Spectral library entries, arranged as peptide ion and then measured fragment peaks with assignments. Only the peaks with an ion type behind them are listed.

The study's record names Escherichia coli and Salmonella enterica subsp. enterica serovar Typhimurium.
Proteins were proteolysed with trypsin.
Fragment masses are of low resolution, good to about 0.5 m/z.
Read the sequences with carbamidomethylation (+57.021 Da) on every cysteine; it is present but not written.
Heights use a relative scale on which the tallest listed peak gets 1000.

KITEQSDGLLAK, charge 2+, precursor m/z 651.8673
242.15 <85> (b2)
454.06 <65> (b4-H2O)
501.31 <286> (y5)
598.36 <72> (y6-H2O)
600.40 <68> (b5)
616.28 <133> (y6)
643.08 <1000> (p-H2O++)
703.41 <159> (y7)
802.35 <254> (b7)
803.37 <83> (b7 isotope)
831.37 <144> (y8)
960.38 <175> (y9)
961.51 <97> (y9 isotope)
1061.46 <562> (y10)
1062.49 <394> (y10 isotope)
1085.45 <118> (b10)
1156.46 <118> (b11)
1157.60 <87> (b11 isotope)
1174.69 <232> (y11)
1175.57 <140> (y11 isotope)
Confidence in the match: 0.99

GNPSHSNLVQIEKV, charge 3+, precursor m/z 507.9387
172.15 <47> (b2)
375.15 <38> (y3)
404.31 <64> (b8++)
451.26 <235> (y12+++)
453.80 <375> (b9++)
488.35 <74> (y4)
493.06 <51> (b5)
598.31 <25> (y5-H2O)
599.32 <25> (y5-NH3)
616.32 <325> (y5)
617.35 <111> (y5 isotope)
638.87 <57> (b12++)
676.06 <1000> (y12++)
694.23 <31> (b7)
703.08 <178> (b13++)
715.42 <33> (y6)
807.40 <41> (b8)
Confidence in the match: 0.99

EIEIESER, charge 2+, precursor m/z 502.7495
174.99 <71> (y1)
225.06 <86> (b2-H2O)
243.03 <36> (b2)
304.11 <84> (y2)
354.11 <128> (b3-H2O)
372.26 <51> (b3)
381.69 <42> (y6++)
391.12 <1000> (y3)
392.10 <163> (y3 isotope)
485.11 <182> (b4)
493.85 <229> (p-H2O++)
596.25 <397> (b5-H2O)
597.21 <91> (b5-H2O isotope)
633.37 <165> (y5)
634.24 <47> (y5 isotope)
683.31 <45> (b6-H2O)
762.33 <86> (y6)
763.35 <48> (y6 isotope)
Confidence in the match: 0.99